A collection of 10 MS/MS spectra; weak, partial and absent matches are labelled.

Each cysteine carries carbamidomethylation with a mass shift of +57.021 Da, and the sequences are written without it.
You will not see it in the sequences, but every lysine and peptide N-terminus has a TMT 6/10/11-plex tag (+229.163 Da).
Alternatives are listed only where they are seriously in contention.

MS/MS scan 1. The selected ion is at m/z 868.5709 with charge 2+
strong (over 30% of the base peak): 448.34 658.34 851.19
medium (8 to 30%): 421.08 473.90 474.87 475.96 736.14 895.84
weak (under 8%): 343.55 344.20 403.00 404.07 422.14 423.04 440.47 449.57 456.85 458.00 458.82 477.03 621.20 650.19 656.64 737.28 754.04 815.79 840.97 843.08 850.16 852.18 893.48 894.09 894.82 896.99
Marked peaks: no ion series assigned
Possible identities: not identified
Measured neutral mass: 1735.127 Da

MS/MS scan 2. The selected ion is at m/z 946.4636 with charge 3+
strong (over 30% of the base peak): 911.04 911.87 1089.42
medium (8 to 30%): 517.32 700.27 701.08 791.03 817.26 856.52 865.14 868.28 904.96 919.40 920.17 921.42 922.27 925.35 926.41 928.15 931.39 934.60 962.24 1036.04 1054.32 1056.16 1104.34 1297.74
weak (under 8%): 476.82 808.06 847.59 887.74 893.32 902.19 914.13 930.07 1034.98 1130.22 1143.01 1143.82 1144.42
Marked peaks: no ion series assigned
Possible identities: no reliable match
Measured neutral mass: 2836.369 Da

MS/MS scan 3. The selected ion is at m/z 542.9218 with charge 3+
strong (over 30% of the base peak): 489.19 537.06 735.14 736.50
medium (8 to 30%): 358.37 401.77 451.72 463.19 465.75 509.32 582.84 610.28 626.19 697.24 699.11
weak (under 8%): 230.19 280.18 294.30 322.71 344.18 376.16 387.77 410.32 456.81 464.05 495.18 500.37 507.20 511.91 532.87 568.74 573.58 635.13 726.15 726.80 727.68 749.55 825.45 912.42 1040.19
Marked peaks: no ion series assigned
Possible identities: unknown
Measured neutral mass: 1625.744 Da

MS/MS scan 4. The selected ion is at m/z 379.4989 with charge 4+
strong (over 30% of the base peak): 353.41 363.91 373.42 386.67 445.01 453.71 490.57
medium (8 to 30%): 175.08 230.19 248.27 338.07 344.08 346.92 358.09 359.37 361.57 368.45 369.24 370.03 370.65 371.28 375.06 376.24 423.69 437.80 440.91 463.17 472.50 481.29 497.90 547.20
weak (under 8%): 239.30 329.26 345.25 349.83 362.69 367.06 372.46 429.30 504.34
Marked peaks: y2 +QK (504.34); y5++ +PGN (386.67); y4++ or b5+++ (338.07)
Possible identities:
1. RKPGNQK	55%
2. another sequence or form	45%
Measured neutral mass: 1513.966 Da

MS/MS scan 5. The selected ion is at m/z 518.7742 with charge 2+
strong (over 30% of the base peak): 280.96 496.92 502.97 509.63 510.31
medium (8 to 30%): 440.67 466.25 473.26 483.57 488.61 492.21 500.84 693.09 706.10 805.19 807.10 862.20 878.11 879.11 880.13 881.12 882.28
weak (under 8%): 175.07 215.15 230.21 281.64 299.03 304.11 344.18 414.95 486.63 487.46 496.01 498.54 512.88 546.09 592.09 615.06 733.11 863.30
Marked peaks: y1 +R (175.07); y5 (592.09); y6 +T (693.09); b1 +N (344.18); b3 +TT (546.09); b4 +C (706.10); b5 +V (805.19); b6 +G (862.20); precursor-H2O++ (509.63); b6 iso1 (863.30)
Possible identities:
1. NTTCVGR	85%
2. another sequence or form	15%
Chemical formula: C38[13C]4H74N13[15N]O14S
Precursor mass error: +0.4 ppm
Measured neutral mass: 1035.534 Da
Order taken from the database: none

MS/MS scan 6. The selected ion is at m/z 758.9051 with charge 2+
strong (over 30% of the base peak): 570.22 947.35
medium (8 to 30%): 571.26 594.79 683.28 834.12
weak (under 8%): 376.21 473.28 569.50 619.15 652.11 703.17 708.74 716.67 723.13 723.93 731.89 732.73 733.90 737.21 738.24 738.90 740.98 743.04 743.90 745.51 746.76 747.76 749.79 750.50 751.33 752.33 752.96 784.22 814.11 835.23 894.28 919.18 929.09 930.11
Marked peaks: no ion series assigned
Possible identities: none found
Measured neutral mass: 1515.796 Da

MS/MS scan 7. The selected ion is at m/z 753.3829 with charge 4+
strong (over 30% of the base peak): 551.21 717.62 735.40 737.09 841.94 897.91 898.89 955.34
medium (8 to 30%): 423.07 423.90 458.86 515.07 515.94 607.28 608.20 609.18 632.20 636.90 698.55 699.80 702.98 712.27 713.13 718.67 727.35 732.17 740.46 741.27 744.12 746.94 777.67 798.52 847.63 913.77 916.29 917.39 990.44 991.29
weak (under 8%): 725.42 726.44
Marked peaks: no ion series assigned
Possible identities: unidentified
Measured neutral mass: 3009.502 Da

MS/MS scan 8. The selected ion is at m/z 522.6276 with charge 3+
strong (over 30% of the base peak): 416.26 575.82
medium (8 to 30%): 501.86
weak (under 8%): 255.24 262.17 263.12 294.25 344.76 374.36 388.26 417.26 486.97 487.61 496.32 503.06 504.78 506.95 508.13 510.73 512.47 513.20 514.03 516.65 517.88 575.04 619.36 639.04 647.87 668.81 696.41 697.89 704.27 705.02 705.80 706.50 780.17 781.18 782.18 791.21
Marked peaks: y4 (416.26); y7 +PYD (791.21); b6++ (575.82); b8++ +SG (647.87); y5-H2O (513.20); y4 iso1 (417.26)
Possible identities:
1. KTSPYDSGPR	95%
Chemical formula: C63[13C]8H114N16[15N]2O21
Precursor mass error: -0.3 ppm
Measured neutral mass: 1564.861 Da
Order taken from the database: K1-S3, P4-D6, S7-G8, P9-R10

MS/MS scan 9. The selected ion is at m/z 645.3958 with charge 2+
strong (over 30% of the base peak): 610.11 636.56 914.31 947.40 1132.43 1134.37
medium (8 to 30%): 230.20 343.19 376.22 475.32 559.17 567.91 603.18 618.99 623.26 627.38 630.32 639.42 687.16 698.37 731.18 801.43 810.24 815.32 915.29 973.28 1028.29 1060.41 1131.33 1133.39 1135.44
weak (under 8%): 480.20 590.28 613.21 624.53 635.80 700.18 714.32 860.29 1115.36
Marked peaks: y1 +K (376.22); y2 +V (475.32); y3 +Q (603.18); y4 +Q (731.18); y5 +E (860.29); y6 +S (947.40); b1 +L (343.19); b3 +SE (559.17); b4 +Q (687.16); b5 +Q (815.32); b6 +V (914.31); y4-NH3 (714.32); precursor-H2O++ (636.56); b6 iso1 (915.29)
Possible identities:
1. LSEQQVK	95%
Chemical formula: C51[13C]8H102N12[15N]2O17
Precursor mass error: +1.1 ppm
Measured neutral mass: 1288.777 Da
Order taken from the database: none

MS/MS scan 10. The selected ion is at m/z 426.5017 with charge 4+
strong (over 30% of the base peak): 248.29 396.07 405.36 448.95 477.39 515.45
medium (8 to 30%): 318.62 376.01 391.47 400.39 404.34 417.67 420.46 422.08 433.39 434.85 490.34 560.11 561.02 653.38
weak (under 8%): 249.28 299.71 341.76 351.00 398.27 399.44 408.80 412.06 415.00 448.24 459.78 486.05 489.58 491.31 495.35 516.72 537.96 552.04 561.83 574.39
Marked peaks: no ion series assigned
Possible identities: not identified
Measured neutral mass: 1701.978 Da

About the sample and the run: The sample is from Mus musculus. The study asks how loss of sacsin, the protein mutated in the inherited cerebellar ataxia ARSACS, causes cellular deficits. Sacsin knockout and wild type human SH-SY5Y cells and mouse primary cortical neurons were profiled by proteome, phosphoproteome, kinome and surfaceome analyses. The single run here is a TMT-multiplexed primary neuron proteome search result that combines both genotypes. Protease for the digest: trypsin. Fragmentation was done with CID. Fragment masses are of low resolution, good to about 0.5 m/z.